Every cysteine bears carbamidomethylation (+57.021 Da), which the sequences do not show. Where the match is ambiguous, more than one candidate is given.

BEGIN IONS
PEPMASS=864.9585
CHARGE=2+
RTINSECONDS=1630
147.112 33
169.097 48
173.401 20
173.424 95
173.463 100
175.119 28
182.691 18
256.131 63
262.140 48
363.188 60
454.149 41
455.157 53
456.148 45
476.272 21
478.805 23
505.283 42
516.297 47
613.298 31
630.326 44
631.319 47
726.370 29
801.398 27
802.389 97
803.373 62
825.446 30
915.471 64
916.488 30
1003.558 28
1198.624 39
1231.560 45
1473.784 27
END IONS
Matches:
1) KKEEFLEVSYLTDK | very likely, 90%
PTMs: none; Molecular formula: C79H125N17O26; Error: +2.5 ppm; Share of listed intensity explained: 18%; Cleavages seen: 6 of 13; Source protein: Probable cytosol aminopeptidase (pepA, Q8RHT8); Neutral mass: 1727.902 Da; Order not fixed by the main ion series: K1-E7, S9-Y10
Annotation:
m/z 147.11: y1
m/z 262.14: y2
m/z 363.19: y3
m/z 476.27: y4
m/z 726.37: y6
m/z 825.45: y7
m/z 1003.56: b8

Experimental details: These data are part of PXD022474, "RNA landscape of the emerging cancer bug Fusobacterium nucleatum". The material is from Fusobacterium nucleatum subsp. nucleatum ATCC 23726. Experimental condition: strain: ATCC 23726. Protease: trypsin. Instrument and fragmentation method: Orbitrap Fusion, HCD.